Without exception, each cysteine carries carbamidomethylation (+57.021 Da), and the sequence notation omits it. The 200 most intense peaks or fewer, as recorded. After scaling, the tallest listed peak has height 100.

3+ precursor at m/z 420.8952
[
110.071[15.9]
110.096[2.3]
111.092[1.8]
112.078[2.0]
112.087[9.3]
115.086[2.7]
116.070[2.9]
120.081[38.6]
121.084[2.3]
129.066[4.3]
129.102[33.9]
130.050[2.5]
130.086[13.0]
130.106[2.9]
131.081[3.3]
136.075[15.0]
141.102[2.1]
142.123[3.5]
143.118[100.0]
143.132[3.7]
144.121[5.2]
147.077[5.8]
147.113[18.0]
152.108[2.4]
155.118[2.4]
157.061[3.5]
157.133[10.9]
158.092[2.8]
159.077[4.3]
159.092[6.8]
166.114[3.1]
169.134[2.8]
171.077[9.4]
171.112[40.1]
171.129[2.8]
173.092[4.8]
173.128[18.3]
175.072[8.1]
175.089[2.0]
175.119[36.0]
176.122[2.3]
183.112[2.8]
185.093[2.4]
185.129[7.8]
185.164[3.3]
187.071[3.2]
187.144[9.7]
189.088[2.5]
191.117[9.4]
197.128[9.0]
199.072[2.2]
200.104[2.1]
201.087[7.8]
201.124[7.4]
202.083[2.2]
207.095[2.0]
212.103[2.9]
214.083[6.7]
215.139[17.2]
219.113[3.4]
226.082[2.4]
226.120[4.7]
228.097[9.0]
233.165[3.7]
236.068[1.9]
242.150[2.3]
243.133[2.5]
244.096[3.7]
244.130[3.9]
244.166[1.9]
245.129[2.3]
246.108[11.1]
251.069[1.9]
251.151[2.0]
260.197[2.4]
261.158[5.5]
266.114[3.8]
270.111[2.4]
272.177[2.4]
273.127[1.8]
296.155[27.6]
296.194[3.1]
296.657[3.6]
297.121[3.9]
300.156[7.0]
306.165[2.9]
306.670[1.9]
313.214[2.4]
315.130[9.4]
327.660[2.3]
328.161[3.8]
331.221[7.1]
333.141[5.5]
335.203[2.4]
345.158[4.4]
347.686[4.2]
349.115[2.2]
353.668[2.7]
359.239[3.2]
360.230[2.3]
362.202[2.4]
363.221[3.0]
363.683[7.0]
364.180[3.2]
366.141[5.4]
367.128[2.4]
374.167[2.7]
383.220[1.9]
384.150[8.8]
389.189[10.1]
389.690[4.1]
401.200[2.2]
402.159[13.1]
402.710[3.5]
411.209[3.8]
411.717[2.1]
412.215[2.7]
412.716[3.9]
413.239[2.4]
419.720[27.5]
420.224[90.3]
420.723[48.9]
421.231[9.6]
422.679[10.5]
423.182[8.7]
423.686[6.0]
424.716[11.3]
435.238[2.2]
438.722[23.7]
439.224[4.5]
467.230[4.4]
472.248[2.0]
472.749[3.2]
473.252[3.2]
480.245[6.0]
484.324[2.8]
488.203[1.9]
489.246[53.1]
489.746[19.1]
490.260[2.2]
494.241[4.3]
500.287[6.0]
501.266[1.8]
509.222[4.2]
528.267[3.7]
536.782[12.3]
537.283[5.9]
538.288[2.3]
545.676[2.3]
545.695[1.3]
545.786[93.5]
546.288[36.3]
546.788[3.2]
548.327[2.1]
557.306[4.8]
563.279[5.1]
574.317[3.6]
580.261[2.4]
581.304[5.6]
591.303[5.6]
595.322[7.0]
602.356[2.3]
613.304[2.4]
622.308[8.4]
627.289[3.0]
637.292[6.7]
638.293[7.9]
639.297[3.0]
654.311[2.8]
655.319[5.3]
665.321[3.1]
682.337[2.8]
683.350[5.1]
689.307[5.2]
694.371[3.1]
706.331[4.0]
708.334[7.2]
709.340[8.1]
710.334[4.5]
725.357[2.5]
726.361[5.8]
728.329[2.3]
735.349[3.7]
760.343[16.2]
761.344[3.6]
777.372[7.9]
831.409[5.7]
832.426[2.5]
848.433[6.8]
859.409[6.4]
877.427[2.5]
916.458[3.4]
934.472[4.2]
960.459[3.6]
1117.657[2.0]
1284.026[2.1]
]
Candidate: AVLTVADMERR
Certainty: 0.99
Modifications: none
Error: -1.5 ppm
Intensity explained: 42%
Bonds covered: 9 of 10
Measured neutral mass: 1259.664 Da
Cleavage: one end was not made by the enzyme
Residues whose order the peaks leave open: M8-E9
Fragment annotation: {"175.119": "y1", "331.221": "y2", "166.114": "y2++", "591.303": "y4", "296.155": "y4++", "706.331": "y5", "353.668": "y5++", "777.372": "y6", "389.189": "y6++", "438.722": "y7++", "489.246": "y8++", "545.786": "y9++", "595.322": "y10++", "171.112": "b2", "158.092": "y1-NH3", "689.307": "y5-NH3", "345.158": "y5-NH3++", "760.343": "y6-NH3", "859.409": "y7-NH3", "960.459": "y8-NH3", "480.245": "y8-H2O++", "536.782": "y9-H2O++", "143.118": "a2", "159.077": "internal-AD-CO", "173.128": "internal-TV-CO", "183.112": "internal-TV-H2O", "187.071": "internal-AD", "187.144": "internal-LT-CO", "197.128": "internal-LT-H2O", "201.124": "internal-TV", "215.139": "internal-LT", "112.087": "immonium R-NH3", "144.121": "a2 13C", "176.122": "y1 13C", "296.657": "y4++ 13C", "389.690": "y6++ 13C", "439.224": "y7++ 13C", "489.746": "y8++ 13C", "537.283": "y9-H2O++ 13C", "546.288": "y9++ 13C", "546.788": "y9++ 13C2", "761.344": "y6-NH3 13C"}

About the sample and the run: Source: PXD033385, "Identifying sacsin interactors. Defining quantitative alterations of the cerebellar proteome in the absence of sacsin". Species in the dataset: Homo sapiens and Mus musculus. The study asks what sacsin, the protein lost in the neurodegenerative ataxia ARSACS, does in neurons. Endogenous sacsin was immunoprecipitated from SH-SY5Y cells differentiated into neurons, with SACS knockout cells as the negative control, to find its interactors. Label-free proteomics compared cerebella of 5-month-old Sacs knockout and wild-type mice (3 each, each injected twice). Sample conditions: strain: C57BL/6; material: cerebellum; genotype: Sacs knockout; extract: whole tissue lysate (8 M urea); method: Orbitrap Exploris 480. Peptides were generated by digestion with trypsin. For these spectra the fragmentation method was HCD.